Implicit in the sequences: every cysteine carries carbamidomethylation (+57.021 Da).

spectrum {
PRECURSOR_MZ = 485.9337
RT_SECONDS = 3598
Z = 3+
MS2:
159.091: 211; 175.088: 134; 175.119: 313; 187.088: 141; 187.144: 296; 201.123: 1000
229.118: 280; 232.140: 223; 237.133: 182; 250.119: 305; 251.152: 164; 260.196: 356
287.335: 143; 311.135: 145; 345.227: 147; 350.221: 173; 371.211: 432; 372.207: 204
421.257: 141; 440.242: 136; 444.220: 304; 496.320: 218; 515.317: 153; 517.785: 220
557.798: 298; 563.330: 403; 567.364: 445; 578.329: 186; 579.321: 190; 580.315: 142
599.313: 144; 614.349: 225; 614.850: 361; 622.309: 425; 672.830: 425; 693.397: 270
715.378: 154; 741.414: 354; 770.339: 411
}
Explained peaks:
a2 201.123
b2 229.118
y2 260.196
int(LHV) 350.221
y7 2+ 371.211
y10 3+ 372.207
y5 515.317
y10 2+ 557.798
b5 578.329
y11 2+ 614.349
y7 741.414
Match: DLLHVHPESPALK
Assignment confidence: confident
Competing matches: none close
Formula: C66H106N18O19
Precursor mass error: -6.1 ppm
Share of listed intensity explained: 35%
Bond coverage: 6 of 12
Order not shown by the fragments: D1-L2, H4-V5, P7-E8, S9-A11, L12-K13

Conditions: The sample originates from Cricetulus griseus. Recorded for this sample: strain: CHO-K1 (monoclonal antibody producing); material: cells; medium: SFM-II; treatment: temperature shift to 31 °C. Protease used: trypsin. Fragment spectra were generated by HCD and measured on Orbitrap Eclipse.